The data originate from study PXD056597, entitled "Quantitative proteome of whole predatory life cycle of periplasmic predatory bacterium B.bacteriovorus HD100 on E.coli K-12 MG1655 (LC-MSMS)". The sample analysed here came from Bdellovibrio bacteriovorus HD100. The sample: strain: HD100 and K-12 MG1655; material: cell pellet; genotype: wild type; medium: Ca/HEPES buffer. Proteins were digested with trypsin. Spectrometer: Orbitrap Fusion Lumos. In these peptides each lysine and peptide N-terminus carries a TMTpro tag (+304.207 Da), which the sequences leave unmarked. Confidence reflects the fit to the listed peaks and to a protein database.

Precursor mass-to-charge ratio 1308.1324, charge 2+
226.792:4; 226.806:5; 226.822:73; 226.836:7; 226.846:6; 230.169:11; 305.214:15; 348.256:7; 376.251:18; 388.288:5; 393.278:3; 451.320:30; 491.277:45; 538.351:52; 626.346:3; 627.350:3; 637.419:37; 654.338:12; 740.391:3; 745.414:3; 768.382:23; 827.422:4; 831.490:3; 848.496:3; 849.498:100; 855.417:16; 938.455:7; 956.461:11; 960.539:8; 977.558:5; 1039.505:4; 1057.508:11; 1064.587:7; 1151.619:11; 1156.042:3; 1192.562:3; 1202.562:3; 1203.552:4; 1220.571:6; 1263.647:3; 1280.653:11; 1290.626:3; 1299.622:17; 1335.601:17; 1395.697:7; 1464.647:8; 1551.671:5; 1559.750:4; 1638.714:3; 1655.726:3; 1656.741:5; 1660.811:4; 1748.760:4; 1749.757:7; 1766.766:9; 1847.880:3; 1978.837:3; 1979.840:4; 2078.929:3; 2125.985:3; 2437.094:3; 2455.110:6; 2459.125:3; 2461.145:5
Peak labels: {"451.320": "y1", "538.351": "y2", "637.419": "y3", "849.498": "y5", "977.558": "y6", "1064.587": "y7", "1151.619": "y8", "1280.653": "y9", "1395.697": "y10", "1847.880": "y14", "376.251": "b1", "491.277": "b2", "654.338": "b3", "768.382": "b4", "855.417": "b5", "956.461": "b6", "1057.508": "b7", "1220.571": "b8", "1335.601": "b9", "1464.647": "b10", "1551.671": "b11", "1638.714": "b12", "1766.766": "b13", "1978.837": "b15", "831.490": "y5-H2O", "960.539": "y6-NH3", "1263.647": "y9-NH3", "938.455": "b6-H2O", "1039.505": "b7-H2O", "1202.562": "b8-H2O", "1203.552": "b8-NH3", "1748.760": "b13-H2O", "348.256": "a1", "626.346": "a3", "740.391": "a4", "827.422": "a5", "1299.622": "parent-NH3^2", "305.214": "tag ion", "1749.757": "b13-H2O iso1", "1979.840": "b15 iso1"}
Peptide matches:
1. ADYNSTTYDESSQPDVSK: very strong
Mods: only the fixed ones
Molecular formula: C99[13C]14H173N23[15N]4O43
Calculated monoisotopic mass: 2614.2532 Da
Share of listed intensity explained: 76%
Backbone bonds with an ion: 16 of 17
Order taken from the database: P14-D15